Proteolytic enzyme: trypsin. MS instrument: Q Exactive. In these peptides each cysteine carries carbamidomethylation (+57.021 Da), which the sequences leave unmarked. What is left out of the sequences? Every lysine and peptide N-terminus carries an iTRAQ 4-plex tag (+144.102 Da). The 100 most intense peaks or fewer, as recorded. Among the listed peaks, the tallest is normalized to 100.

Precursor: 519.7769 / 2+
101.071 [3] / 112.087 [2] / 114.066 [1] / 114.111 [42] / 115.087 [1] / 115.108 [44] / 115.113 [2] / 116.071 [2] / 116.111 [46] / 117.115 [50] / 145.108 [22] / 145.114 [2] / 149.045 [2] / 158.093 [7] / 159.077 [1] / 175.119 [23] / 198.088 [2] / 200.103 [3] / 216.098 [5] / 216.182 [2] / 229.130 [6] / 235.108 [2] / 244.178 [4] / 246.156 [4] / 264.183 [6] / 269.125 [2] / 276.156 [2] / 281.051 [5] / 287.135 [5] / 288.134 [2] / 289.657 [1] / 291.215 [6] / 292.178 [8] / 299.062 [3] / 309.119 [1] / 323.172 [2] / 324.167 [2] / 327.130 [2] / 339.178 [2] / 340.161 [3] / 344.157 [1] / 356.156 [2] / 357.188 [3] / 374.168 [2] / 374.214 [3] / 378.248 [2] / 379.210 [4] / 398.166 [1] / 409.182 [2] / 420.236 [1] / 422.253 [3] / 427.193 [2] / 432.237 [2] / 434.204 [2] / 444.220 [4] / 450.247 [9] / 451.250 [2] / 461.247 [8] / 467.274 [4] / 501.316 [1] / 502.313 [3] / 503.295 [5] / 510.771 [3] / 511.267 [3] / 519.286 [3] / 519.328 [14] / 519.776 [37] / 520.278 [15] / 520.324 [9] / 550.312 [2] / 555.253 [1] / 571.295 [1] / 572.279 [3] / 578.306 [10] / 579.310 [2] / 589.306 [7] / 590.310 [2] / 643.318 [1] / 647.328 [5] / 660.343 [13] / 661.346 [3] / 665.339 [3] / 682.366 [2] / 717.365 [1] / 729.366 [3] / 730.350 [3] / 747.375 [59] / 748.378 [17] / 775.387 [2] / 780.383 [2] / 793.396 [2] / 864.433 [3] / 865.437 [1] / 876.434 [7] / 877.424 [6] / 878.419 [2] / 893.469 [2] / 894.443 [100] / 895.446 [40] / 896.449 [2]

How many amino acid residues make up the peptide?
It contains 8 residues.

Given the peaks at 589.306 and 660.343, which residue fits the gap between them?
Gap 71.037: alanine (A), residue mass 71.037.

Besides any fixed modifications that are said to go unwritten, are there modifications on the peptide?
None.

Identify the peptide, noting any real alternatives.
FSAQSQAR 99%

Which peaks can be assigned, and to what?
101.071 = Q immonium, 112.087 = R-NH3 immonium, 114.111 = reporter, 115.108 = reporter, 115.113 = reporter, 116.111 = reporter, 117.115 = reporter, 145.108 = cleaved tag, 158.093 = y1-NH3+, 159.077 = internal SA, 175.119 = y1+, 198.088 = internal QS-H2O, 200.103 = internal AQ, 216.098 = internal QS, 229.130 = y2-NH3+, 246.156 = y2+, 264.183 = a1+, 269.125 = internal SAQ-H2O, 287.135 = internal SAQ, 292.178 = b1+, 344.157 = internal QSQ, 357.188 = y3-NH3+, 374.168 = internal SAQS, 374.214 = y3+, 379.210 = b2+, 422.253 = a3+, 432.237 = b3-H2O+, 444.220 = y4-NH3+, 450.247 = b3+, 451.250 = b3+ isotope, 461.247 = y4+, 510.771 = precursor-H2O++, 519.776 = precursor++, 520.278 = precursor++ isotope, 550.312 = a4+, 571.295 = y5-H2O+, 572.279 = y5-NH3+, 578.306 = b4+, 579.310 = b4+ isotope, 589.306 = y5+, 590.310 = y5+ isotope, 643.318 = y6-NH3+, 647.328 = b5-H2O+, 660.343 = y6+, 661.346 = y6+ isotope, 665.339 = b5+, 729.366 = y7-H2O+, 730.350 = y7-NH3+, 747.375 = y7+, 748.378 = y7+ isotope, 775.387 = b6-H2O+, 793.396 = b6+, 864.433 = b7+, 865.437 = b7+ isotope

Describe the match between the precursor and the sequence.
Calculated m/z 519.7761 implies an error of +1.6 ppm.

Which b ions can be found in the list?
b1, b2, b3, b4, b5, b6 and b7.

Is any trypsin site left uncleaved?
It has none.